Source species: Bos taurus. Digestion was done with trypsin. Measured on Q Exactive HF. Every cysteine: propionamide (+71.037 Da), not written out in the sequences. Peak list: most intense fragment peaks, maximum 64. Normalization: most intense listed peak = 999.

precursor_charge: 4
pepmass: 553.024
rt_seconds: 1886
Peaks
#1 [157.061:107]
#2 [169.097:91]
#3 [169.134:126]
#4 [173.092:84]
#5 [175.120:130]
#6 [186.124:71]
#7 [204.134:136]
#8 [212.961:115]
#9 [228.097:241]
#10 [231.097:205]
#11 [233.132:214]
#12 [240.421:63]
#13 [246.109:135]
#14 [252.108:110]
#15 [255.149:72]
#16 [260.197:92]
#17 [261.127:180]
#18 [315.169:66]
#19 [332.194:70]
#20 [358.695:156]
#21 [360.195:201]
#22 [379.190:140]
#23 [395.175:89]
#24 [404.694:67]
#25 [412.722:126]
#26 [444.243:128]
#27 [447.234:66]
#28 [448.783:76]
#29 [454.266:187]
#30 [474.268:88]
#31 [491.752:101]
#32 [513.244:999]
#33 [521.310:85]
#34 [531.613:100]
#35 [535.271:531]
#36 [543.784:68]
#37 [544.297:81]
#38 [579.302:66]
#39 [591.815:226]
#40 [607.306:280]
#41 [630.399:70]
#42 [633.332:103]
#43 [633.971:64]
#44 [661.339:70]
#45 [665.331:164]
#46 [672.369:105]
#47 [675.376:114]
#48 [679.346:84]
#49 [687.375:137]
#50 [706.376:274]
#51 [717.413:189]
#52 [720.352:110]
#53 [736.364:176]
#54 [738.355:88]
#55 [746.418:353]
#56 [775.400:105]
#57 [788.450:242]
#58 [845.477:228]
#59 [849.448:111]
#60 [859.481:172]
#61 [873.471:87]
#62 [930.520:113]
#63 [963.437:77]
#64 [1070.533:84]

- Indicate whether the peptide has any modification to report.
  Yep: oxidation on M8.

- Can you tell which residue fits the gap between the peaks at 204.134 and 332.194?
  The match is glutamine (Q): gap 128.060, residue mass 128.059.

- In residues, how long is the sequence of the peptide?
  The peptide is 20 residues long.

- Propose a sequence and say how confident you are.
  KSDIYVCM(ox)ISSAHNVAAQGK, confident

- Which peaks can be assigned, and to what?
  186.124	y2-H2O+
204.134	y2+
228.097	int. SSA-H2O
246.109	int. SSA
315.169	y3-NH3+
332.194	y3+
412.722	y8++
444.243	b4+
474.268	y5+
491.752	y10++
535.271	y11++
591.815	y12++
607.306	b5+
633.332	y13-CH4SO++
665.331	y13++
687.375	y7+
706.376	b6+

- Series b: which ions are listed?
  b4, b5 and b6.

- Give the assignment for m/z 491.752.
  The ion observed at m/z 491.752 is y10++. It represents the last 10 residues (SAHNVAAQGK), charge 2+.

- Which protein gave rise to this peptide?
  Rab GDP dissociation inhibitor beta (GDI2, P50397), residues 329 to 348.